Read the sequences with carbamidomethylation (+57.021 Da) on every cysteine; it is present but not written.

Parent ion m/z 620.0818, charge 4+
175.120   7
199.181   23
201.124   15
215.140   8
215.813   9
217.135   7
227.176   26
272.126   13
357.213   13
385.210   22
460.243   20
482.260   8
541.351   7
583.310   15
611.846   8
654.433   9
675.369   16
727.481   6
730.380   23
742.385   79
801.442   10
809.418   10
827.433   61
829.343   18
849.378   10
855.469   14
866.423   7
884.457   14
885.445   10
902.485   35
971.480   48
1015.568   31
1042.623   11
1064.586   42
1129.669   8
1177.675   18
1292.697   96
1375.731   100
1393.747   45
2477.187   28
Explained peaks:
mz,ion
201.124,y2-17
215.140,int. TL
482.260,y4
541.351,b5
583.310,y5
654.433,b6
730.380,y6
809.418,y7-18
827.433,y7
884.457,y8
971.480,y9
1064.586,b10
1177.675,b11
1292.697,b12
1375.731,b13-18
1393.747,b13
Possible identities:
1. RTLVAIGTHDLDTISGPFTYTAK, 99%
PTMs: none; Molecular formula: C111H177N29O35; Calculated monoisotopic mass: 2476.2962 Da; Precursor mass error: +0.8 ppm; Matched intensity: 55%; Bonds covered: 12 of 22; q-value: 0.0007; Source protein: Phenylalanine--tRNA ligase beta subunit (farsb, Q5RKM6); Residues: 156-178; Measured neutral mass: 2476.298 Da

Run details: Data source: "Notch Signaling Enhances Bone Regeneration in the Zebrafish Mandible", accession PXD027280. Sampled organism(s): Danio rerio. Sample details: material: regenerating mandible tissue. Protease used: trypsin. MS instrument: Q Exactive HF. Processing: isotope clusters collapsed and converted to charge 1; other peaks left as measured.